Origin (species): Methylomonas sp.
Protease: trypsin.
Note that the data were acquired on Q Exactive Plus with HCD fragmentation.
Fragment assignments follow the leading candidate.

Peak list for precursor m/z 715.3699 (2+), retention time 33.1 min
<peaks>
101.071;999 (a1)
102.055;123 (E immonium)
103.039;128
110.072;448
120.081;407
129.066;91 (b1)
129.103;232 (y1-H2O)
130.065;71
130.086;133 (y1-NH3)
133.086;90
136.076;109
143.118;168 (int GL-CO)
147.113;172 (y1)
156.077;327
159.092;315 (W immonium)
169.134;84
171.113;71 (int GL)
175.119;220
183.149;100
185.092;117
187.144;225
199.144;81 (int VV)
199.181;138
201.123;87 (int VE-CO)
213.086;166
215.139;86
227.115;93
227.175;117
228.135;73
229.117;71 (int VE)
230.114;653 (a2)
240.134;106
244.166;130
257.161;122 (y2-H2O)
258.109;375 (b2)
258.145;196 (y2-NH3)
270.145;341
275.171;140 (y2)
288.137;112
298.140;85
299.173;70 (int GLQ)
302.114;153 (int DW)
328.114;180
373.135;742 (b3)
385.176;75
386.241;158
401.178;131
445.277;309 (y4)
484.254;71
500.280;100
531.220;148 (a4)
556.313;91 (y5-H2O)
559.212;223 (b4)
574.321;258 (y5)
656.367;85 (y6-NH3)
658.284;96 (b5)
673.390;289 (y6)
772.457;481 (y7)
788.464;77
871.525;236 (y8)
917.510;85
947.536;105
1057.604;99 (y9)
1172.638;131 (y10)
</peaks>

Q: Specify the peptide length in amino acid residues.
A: 12 residues.

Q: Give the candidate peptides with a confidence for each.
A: [+57.0215]-AEDWVVVEGLQK - 0.85